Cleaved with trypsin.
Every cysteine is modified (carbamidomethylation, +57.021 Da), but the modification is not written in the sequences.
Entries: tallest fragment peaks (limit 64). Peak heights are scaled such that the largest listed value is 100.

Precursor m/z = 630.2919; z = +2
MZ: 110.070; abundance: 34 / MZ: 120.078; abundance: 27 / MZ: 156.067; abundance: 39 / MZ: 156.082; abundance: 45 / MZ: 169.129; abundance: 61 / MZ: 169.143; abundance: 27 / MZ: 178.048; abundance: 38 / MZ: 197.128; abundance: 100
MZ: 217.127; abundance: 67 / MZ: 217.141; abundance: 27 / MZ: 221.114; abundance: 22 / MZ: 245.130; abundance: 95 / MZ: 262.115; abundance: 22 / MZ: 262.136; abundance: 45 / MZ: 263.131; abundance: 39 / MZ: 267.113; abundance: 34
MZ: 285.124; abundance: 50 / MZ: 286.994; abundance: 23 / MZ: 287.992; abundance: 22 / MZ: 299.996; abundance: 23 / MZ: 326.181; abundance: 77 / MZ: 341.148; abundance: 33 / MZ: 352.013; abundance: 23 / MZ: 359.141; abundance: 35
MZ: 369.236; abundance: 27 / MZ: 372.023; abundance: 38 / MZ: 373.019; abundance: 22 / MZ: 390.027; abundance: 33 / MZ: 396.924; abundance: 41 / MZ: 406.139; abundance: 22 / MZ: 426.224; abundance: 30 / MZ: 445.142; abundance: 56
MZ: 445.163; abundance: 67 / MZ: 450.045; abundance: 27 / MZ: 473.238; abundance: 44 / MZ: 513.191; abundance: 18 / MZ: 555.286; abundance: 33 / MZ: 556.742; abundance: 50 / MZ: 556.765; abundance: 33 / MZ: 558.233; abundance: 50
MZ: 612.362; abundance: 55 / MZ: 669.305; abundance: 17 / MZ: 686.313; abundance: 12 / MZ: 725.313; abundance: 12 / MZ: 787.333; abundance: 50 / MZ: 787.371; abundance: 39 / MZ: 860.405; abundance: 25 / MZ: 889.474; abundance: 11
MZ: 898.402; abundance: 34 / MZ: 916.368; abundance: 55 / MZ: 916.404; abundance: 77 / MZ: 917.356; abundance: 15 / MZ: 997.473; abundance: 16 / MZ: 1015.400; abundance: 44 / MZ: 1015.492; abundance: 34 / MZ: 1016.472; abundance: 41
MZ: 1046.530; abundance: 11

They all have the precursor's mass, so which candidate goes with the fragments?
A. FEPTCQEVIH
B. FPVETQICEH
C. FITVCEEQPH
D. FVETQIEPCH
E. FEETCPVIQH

Answer: B

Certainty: 0.99
Identified fragments: 110.07 -> H immonium, 120.08 -> F immonium, 156.08 -> y1, 217.13 -> a2, 245.13 -> b2, 267.11 -> y2-H2O, 285.12 -> y2, 326.18 -> b3-H2O, 445.14 -> y3, 473.24 -> b4, 555.29 -> PVETQ internal, 556.77 -> y9++, 558.23 -> y4, 686.31 -> y5, 787.33 -> y6, 898.40 -> y7-H2O, 916.37 -> y7, 917.36 -> y7 13C, 997.47 -> y8-H2O, 1015.49 -> y8